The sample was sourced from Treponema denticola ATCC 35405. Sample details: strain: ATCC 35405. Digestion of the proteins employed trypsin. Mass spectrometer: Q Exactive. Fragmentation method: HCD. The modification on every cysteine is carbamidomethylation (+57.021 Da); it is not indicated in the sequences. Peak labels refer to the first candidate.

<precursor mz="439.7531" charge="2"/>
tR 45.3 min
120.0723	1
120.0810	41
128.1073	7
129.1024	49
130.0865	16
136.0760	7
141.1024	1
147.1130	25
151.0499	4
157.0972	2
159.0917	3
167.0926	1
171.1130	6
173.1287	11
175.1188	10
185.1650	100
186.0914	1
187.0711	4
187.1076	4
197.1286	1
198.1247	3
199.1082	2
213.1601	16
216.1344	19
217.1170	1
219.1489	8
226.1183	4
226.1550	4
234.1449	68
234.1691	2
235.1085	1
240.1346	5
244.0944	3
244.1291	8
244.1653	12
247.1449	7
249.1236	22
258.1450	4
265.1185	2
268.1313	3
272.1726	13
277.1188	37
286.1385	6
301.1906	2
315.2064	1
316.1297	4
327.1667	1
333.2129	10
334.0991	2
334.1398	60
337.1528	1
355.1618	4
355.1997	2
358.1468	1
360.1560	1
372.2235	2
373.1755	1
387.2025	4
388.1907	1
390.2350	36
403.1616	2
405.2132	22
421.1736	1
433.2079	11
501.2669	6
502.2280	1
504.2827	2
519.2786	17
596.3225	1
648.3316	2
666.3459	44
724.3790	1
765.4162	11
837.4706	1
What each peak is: 147.1130 [y1], 234.1449 [y2], 333.2129 [y3], 390.2350 [y4], 519.2786 [y5], 666.3459 [y6], 765.4162 [y7], 213.1601 [b2], 129.1024 [y1-H2O], 130.0865 [y1-NH3], 216.1344 [y2-H2O], 217.1170 [y2-NH3], 315.2064 [y3-H2O], 372.2235 [y4-H2O], 187.1076 [y4-NH3²⁺], 501.2669 [y5-H2O], 648.3316 [y6-H2O], 185.1650 [a2], 157.0972 [internal GV], 187.0711 [internal EG], 219.1489 [internal VF-CO], 226.1183 [internal GVS-H2O], 244.1291 [internal GVS], 247.1449 [internal VF], 249.1236 [internal FE-CO], 268.1313 [internal EGV-H2O], 277.1188 [internal FE], 286.1385 [internal EGV], 316.1297 [internal FEG-H2O], 334.1398 [internal FEG], 433.2079 [internal VFEG], 120.0810 [Imm-F]
Rank 1: IVFEGVSK - firm, 99%
Chemical formula: C41H67N9O12; Monoisotopic mass: 877.4909 Da; Intensity explained: 81%; Bonds covered: 7 of 7; From protein: FeS assembly ATPase SufC (sufC, Q73PX9); Protein positions: 181-188; Taxon: Treponema denticola; Neutral mass: 877.492 Da; Order not shown by the fragments: none